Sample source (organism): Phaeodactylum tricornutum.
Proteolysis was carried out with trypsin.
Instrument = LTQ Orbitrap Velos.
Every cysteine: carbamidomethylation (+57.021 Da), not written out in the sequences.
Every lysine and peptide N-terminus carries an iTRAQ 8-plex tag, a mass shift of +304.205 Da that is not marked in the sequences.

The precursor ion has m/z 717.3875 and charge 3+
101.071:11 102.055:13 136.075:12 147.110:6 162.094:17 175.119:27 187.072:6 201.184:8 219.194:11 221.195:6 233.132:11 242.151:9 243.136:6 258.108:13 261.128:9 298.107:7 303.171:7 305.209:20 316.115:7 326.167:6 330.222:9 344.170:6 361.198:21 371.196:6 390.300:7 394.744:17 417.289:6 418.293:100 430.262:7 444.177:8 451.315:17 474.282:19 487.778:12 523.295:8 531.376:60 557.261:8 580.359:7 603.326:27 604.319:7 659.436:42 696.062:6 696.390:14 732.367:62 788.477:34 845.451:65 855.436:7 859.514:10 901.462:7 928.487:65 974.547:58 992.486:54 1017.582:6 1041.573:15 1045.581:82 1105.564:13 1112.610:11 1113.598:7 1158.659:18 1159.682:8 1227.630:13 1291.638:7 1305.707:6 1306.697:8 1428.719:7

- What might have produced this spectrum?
  ILQEADAIM[+15.9949]IEELWR (99%)

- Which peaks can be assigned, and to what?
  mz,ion
418.293,b1
1045.581,b7
845.451,y6
928.487,y7-CH4SO
732.367,y5
531.376,b2
974.547,b6
992.486,y7
659.436,b3
788.477,b4
175.119,y1
603.326,y4
361.198,y2
474.282,y3
1158.659,b8
1041.573,y8-CH4SO
258.108,internal-QE
102.055,immonium E
1227.630,y10-CH4SO
1105.564,y8
233.132,internal-IM[+15.9949]-CO
1112.610,y9-CH4SO
101.071,immonium Q
859.514,b5
242.151,internal-LQ
261.128,internal-IM[+15.9949]
1291.638,y10
390.300,a1
316.115,internal-EAD
187.072,internal-AD
1017.582,a7
243.136,internal-IE
344.170,y2-NH3
1305.707,b9

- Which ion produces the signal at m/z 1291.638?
  The peak at m/z 1291.638 belongs to y10, i.e. the last 10 residues (DAIMIEELWR), charge 1+.

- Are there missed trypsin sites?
  The peptide contains none.

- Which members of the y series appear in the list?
  y1, y2, y3, y4, y5, y6, y7, y8 and y10.